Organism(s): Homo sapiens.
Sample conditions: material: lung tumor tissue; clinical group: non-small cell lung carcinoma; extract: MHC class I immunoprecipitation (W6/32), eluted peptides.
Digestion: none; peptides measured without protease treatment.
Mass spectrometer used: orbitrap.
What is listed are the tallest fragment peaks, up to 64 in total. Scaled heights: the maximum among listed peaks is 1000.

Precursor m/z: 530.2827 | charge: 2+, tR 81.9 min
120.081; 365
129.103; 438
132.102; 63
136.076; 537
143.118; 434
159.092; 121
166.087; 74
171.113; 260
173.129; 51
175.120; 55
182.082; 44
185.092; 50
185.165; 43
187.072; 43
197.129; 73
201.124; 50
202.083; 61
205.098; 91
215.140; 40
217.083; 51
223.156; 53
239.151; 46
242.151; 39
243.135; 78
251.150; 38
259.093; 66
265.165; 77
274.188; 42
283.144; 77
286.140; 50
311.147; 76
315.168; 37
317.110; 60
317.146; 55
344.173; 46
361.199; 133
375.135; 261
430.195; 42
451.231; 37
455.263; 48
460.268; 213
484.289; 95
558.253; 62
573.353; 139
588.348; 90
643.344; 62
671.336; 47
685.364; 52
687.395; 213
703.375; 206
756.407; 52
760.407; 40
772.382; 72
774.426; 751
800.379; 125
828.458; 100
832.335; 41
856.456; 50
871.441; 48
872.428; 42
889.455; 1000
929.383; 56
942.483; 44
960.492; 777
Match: VADSNIVRW - almost certain
Formula: C47H74N14O14 | Calculated mass: 1058.5509 Da | Explained intensity: 53% | Bonds covered: 8 of 8 | Protein: E3 ubiquitin-protein ligase SMURF1 (SMURF1, Q9HCE7) | Protein positions: 653-661 | Residues the ladder does not order: none
Peak identities: 143.118: a2+; 159.092: immonium W; 171.113: b2+; 187.072: internal AD; 202.083: internal SN; 205.098: y1+; 286.140: b3+; 315.168: internal SNI; 317.110: internal DSN; 344.173: y2-NH3+; 361.199: y2+; 430.195: internal DSNI; 460.268: y3+; 573.353: y4+; 687.395: y5+; 774.426: y6+; 871.441: y7-H2O+; 872.428: y7-NH3+; 889.455: y7+; 942.483: y8-H2O+; 960.492: y8+